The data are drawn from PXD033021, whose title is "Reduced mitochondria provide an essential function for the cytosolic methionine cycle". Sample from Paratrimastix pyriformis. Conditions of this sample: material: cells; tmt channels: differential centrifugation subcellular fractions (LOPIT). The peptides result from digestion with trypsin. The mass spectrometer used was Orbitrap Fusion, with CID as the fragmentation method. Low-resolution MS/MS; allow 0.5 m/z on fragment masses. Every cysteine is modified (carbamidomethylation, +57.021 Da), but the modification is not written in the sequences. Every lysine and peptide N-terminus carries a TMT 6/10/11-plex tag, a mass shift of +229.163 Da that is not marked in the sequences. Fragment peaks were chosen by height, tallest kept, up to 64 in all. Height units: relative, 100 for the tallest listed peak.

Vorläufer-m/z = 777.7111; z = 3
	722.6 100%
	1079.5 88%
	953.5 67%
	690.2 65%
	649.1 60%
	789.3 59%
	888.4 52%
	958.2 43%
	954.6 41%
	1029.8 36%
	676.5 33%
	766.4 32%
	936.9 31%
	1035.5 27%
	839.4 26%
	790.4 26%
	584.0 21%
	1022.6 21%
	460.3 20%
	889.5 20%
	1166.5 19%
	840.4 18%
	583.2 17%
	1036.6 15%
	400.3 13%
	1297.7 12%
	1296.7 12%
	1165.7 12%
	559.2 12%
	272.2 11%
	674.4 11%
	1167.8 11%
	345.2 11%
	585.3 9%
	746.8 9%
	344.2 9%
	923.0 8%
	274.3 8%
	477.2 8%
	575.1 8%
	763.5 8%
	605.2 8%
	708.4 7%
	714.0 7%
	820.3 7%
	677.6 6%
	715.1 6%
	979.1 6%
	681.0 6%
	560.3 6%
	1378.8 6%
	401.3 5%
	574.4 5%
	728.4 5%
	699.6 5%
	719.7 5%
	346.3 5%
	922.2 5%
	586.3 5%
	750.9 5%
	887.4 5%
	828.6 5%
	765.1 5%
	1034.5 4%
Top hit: DLFAYNPDMFVDDVDAVR [confident, 99%]
Monoisotopic mass: 2330.1092 Da
Share of listed intensity explained: 75%
Source protein: Translation machinery-associated protein 46 (PAPYR_2783, A0ABQ8UT89)
Organism: Paratrimastix pyriformis
Precursor neutral mass: 2330.111 Da
Residues whose order the peaks leave open: D1-F3, P7-D8
Fragment ions: 722.6 (b10^2) | 1079.5 (b17^2) | 953.5 (b6) | 690.2 (y12^2) | 649.1 (b9^2) | 789.3 (y7) | 888.4 (y8) | 954.6 (b6 isotope) | 1029.8 (b16^2) | 676.5 (b4) | 1035.5 (y9) | 839.4 (b5) | 790.4 (y7 isotope) | 584.0 (y10^2) | 1022.6 (a7) | 460.3 (y4) | 889.5 (y8 isotope) | 1166.5 (y10) | 840.4 (b5 isotope) | 1036.6 (y9 isotope) | 1297.7 (b9 isotope) | 1296.7 (b9) | 1165.7 (b8) | 559.2 (y5) | 674.4 (y6) | 345.2 (y3) | 746.8 (y13^2) | 274.3 (y2) | 605.2 (b3) | 677.6 (b4 isotope) | 560.3 (y5 isotope) | 1378.8 (y12) | 828.6 (y14^2)